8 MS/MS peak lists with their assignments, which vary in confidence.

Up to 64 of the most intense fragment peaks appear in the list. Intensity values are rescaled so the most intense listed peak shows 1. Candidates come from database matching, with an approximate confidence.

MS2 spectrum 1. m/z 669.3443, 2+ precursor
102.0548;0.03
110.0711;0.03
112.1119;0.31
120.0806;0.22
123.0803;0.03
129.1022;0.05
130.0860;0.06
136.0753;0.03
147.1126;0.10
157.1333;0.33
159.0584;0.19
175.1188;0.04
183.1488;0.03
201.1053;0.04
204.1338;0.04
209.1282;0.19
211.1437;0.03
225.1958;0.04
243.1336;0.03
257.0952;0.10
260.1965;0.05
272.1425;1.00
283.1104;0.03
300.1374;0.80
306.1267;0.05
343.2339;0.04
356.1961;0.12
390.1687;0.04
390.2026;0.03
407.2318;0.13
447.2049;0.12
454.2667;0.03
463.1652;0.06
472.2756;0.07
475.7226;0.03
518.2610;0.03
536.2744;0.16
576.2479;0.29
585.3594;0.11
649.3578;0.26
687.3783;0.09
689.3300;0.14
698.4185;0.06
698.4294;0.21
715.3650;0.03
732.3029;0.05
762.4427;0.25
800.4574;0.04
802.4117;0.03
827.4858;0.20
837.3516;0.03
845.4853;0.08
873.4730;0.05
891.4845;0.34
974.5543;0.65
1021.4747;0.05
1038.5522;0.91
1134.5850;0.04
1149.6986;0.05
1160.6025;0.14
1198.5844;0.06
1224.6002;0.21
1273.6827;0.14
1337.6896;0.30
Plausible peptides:
1) [+26.0157]-IC[+57.0215]FELLEM[+15.9949]LK [high, 90%]
Share of listed intensity explained: 73%
Marked peaks: 102.05: imm E; 112.11: a1; 120.08: imm F; 129.10: y1-H2O; 130.09: y1-NH3; 147.11: y1; 243.13: int(EL); 260.20: y2; 272.14: a2; 300.14: b2; 343.23: y3-CH4SO; 390.17: int(LEM[+15.9949]); 390.20: y3-NH3; 407.23: y3; 447.20: b3; 472.28: y4-CH4SO; 518.26: y4-H2O; 536.27: y4; 576.25: b4; 585.36: y5-CH4SO; 649.36: y5; 689.33: b5; 762.44: y6; 802.41: b6; 827.49: y7-CH4SO; 873.47: y7-H2O; 891.48: y7; 974.55: y8-CH4SO; 1038.55: y8; 1134.59: y9-CH4SO; 1198.58: y9; 1337.69: parent

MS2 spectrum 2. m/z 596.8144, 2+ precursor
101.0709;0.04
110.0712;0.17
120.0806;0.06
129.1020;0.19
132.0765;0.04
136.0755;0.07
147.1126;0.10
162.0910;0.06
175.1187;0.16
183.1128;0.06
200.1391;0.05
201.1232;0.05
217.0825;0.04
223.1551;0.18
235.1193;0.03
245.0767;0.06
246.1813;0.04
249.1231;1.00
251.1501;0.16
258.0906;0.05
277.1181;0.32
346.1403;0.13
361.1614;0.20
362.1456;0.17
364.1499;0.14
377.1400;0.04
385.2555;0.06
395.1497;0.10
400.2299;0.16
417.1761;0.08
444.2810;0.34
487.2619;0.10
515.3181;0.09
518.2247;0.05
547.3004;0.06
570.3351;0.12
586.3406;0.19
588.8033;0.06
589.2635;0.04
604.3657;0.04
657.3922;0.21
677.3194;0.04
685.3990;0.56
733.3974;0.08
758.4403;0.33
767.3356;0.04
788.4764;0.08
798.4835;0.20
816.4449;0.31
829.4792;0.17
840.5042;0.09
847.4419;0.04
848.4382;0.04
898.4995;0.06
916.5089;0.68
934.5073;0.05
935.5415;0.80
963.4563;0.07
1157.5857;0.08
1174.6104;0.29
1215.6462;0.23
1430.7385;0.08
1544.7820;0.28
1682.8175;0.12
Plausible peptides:
1) [+26.0157]-SYSATAAAPTVK [low, 60%]
2) something unlisted [low, 40%]
Marked peaks: 129.10: y1-H2O; 136.08: imm Y; 147.11: y1; 246.18: y2; 249.12: a2; 277.12: b2; 346.14: b3-H2O; 364.15: b3; 417.18: b4-H2O; 444.28: y4; 515.32: y5; 518.22: b5-H2O; 589.26: b6-H2O; 657.39: y7; 758.44: y8; 829.48: y9; 898.50: y10-H2O; 916.51: y10

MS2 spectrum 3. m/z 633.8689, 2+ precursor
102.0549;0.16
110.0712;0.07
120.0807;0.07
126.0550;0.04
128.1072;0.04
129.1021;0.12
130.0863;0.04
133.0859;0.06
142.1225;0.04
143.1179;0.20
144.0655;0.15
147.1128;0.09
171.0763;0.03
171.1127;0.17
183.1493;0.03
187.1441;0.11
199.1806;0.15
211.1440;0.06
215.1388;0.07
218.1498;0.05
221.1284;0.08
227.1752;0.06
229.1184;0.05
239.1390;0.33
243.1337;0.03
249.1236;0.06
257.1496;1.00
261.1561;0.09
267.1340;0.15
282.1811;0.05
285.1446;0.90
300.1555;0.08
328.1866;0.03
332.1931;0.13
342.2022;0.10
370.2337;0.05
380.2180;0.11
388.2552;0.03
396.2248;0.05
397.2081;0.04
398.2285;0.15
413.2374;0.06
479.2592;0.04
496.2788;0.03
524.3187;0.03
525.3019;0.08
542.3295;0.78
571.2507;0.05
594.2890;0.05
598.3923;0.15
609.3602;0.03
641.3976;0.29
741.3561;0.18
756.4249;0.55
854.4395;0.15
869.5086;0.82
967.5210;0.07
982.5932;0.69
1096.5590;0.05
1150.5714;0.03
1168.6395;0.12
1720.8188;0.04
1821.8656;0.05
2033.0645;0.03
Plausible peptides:
1) [+42.0106]-EIIIDVPLANK [moderate, 75%]
2) something unlisted [very low, 25%]
Marked peaks: 102.05: imm E; 129.10: y1-H2O; 130.09: y1-NH3; 144.07: a1; 147.11: y1; 183.15: int(PL-CO); 199.18: int(II-CO); 211.14: int(PL); 227.18: int(II); 229.12: int(ID); 257.15: a2; 261.16: y2; 267.13: b2-H2O; 282.18: int(PLA); 285.14: b2; 328.19: int(IDV); 332.19: y3; 342.20: int(IID); 370.23: a3; 380.22: b3-H2O; 396.22: int(PLAN); 398.23: b3; 525.30: y5-NH3; 542.33: y5; 641.40: y6; 756.42: y7; 869.51: y8; 982.59: y9

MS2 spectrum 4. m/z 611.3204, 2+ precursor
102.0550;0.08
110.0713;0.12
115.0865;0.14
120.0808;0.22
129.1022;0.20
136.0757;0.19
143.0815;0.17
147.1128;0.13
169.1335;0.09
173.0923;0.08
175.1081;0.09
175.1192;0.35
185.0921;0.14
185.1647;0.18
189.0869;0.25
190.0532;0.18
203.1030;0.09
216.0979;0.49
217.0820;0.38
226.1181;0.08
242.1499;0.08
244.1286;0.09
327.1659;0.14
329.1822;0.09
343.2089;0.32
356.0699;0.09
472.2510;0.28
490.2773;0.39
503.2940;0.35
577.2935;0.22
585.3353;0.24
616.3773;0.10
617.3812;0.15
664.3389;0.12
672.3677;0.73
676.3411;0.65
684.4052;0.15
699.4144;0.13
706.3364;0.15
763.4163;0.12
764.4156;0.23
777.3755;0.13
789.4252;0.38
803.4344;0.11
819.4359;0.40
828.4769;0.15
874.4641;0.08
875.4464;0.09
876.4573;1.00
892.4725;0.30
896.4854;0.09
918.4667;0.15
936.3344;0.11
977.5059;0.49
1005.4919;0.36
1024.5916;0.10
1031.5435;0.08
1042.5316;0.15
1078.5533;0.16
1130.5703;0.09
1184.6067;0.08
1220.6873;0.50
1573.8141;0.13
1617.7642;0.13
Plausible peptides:
1) AATTGFSIEPAR with an M+1 precursor [very high, 99%]
Share of listed intensity explained: 36%
Marked peaks: 102.06: imm E; 115.09: a2; 120.08: imm F; 143.08: b2; 175.12: y1; 226.12: b3-H2O; 244.13: b3; 327.17: b4-H2O; 343.21: y3; 472.25: y4; 585.34: y5; 672.37: y6; 819.44: y7; 876.46: y8; 977.51: y9; 1078.55: y10

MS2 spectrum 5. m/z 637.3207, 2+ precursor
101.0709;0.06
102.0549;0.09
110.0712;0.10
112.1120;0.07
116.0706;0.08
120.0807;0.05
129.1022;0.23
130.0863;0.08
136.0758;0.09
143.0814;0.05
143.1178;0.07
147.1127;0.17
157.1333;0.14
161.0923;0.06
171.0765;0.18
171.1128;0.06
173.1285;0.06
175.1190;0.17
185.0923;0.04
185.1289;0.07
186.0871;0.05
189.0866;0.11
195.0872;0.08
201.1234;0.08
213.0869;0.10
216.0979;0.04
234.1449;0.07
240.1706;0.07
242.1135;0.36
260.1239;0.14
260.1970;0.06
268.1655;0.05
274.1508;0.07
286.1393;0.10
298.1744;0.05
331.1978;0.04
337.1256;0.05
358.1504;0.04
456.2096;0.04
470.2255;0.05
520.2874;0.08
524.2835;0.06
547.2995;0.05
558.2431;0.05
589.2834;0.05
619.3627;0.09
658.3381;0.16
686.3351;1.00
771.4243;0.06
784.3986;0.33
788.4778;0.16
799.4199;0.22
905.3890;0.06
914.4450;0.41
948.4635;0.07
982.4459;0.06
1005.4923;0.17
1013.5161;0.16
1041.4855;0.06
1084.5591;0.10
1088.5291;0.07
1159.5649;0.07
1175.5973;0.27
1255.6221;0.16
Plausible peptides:
1) STAVDLPPEESK with an M+1 precursor [very high, 99%]
Share of listed intensity explained: 49%
Marked peaks: 102.05: imm E; 129.10: y1-H2O; 130.09: y1-NH3; 143.12: int(AV-CO); 147.11: y1; 161.09: a2; 171.08: b2-H2O; 171.11: int(AV); 189.09: b2; 234.14: y2; 242.11: b3-H2O; 260.12: b3; 286.14: int(AVD); 456.21: b5-H2O; 589.28: y5; 686.34: y6; 799.42: y7; 914.45: y8; 1013.52: y9; 1084.56: y10

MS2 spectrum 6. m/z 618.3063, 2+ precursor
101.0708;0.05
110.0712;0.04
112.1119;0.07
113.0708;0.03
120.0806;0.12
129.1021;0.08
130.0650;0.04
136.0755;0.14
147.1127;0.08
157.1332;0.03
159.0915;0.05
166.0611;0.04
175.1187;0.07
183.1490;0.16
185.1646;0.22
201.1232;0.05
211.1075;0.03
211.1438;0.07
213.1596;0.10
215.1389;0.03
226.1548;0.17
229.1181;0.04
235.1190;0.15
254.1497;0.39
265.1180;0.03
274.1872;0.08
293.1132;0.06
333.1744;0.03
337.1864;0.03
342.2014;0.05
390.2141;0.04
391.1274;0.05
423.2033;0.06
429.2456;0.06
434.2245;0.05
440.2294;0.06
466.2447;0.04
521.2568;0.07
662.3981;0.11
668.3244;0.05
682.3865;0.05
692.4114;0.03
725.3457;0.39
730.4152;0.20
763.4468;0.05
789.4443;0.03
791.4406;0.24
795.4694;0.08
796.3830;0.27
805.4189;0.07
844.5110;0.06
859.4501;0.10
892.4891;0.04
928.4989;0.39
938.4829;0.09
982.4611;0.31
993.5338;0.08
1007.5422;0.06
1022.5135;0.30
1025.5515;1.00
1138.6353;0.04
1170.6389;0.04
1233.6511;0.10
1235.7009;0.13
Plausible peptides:
1) [+26.0157]-LNWAGFSTGEK [moderate, 80%]
2) something unlisted [very low, 20%]
Marked peaks: 112.11: a1; 120.08: imm F; 129.10: y1-H2O; 147.11: y1; 159.09: imm W; 226.15: a2; 254.15: b2; 333.17: y3; 423.20: b3-NH3; 434.22: y4; 440.23: b3; 521.26: y5; 668.32: y6; 725.35: y7; 796.38: y8; 982.46: y9

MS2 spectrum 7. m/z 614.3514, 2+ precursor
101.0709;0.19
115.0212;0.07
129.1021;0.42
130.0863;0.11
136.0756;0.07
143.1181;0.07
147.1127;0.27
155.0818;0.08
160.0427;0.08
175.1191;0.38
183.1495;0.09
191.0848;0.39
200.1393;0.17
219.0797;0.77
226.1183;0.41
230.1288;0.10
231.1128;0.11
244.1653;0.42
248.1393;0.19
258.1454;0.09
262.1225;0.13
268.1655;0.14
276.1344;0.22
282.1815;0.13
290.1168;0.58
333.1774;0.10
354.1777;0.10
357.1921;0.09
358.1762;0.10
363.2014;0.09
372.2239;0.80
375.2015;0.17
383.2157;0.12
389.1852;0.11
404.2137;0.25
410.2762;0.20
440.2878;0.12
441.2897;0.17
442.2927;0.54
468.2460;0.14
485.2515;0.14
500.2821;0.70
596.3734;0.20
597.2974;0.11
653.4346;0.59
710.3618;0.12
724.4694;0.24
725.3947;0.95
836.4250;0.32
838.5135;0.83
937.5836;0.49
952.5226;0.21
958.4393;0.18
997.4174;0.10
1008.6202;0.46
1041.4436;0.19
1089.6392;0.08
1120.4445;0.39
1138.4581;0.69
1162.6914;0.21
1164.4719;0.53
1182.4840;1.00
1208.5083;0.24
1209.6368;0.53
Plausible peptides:
1) M[+15.9949]AAVNAPIAKPK with an M+1 precursor [very high, 99%]
Share of listed intensity explained: 36%
Marked peaks: 129.10: y1-H2O; 130.09: y1-NH3; 147.11: y1; 155.08: b2-CH4SO; 191.08: a2; 219.08: b2; 226.12: b3-CH4SO; 244.17: y2; 262.12: a3; 282.18: int(API); 290.12: b3; 389.19: b4; 410.28: int(PIAK); 653.43: y6; 724.47: y7; 838.51: y8; 937.58: y9; 1008.62: y10

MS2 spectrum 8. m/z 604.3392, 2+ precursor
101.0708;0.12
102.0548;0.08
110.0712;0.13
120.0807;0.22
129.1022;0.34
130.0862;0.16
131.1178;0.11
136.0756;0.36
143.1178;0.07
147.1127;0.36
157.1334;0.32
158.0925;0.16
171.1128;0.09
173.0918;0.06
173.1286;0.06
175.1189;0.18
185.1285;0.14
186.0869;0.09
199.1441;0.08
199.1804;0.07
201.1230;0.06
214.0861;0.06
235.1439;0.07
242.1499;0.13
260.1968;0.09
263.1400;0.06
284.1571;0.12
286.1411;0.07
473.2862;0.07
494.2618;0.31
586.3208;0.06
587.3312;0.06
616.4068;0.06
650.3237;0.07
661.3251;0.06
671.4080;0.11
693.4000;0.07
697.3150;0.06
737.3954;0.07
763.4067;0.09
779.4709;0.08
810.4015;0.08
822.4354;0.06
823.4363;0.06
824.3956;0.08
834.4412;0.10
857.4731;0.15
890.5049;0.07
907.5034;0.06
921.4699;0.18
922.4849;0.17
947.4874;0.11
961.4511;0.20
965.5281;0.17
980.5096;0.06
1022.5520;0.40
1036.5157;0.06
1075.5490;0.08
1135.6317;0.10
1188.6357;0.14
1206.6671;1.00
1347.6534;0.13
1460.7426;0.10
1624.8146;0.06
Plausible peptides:
1) ALDQYKDLLK with an M+1 precursor [very high, 99%]
Share of listed intensity explained: 43%
Marked peaks: 101.07: imm Q; 129.10: y1-H2O; 130.09: y1-NH3; 136.08: imm Y; 147.11: y1; 157.13: a2; 185.13: b2; 260.20: y2; 616.41: y5; 779.47: y6; 890.50: y7-NH3; 947.49: b8; 1022.55: y8; 1135.63: y9; 1206.67: parent

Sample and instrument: The sample material stems from Nicotiana benthamiana. Digestion of the proteins employed trypsin. Note that fragments of known charge are reported as if singly charged.